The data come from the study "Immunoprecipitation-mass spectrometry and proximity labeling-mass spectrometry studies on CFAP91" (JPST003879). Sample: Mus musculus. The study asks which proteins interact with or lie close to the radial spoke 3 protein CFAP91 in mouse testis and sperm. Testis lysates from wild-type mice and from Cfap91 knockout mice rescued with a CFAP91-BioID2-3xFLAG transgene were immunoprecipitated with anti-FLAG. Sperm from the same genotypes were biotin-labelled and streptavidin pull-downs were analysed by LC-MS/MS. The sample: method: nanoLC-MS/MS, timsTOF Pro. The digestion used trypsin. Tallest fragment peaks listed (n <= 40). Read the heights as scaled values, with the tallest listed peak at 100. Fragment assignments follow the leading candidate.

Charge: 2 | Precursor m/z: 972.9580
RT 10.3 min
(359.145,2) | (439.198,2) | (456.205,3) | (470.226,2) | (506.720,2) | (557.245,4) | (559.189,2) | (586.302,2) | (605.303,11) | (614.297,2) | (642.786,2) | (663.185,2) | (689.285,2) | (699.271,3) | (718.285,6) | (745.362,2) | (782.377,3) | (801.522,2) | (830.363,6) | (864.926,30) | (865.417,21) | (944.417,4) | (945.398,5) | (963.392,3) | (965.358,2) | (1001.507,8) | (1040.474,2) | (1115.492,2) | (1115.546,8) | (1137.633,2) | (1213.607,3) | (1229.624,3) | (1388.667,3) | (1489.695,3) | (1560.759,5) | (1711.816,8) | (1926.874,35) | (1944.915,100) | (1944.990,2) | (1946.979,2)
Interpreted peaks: {"y_8": 1001.507, "y_9 +N": 1115.546, "y_11 +C[Carbamidomethyl]I": 1388.667, "y_12 +T": 1489.695, "y_12^2": 745.362, "y_13 +A": 1560.759, "y_15^2 +PA": 864.926, "b_5": 456.205, "b_8 +TC[Carbamidomethyl]I": 830.363, "b_9 +N": 944.417, "y_15-17": 1711.816, "b_7-18": 699.271, "precursor": 1944.915, "internal PAATC[Carbamidomethyl]I": 614.297}
Best hit: SEPAATC[Carbamidomethyl]INGPE[Carbamidomethyl]IC[Carbamidomethyl]LQK
Assignment confidence: very low
Not ruled out: SEPAATC[Carbamidomethyl]INGPEIC[Carbamidomethyl]LQK[Carbamidomethyl] - very low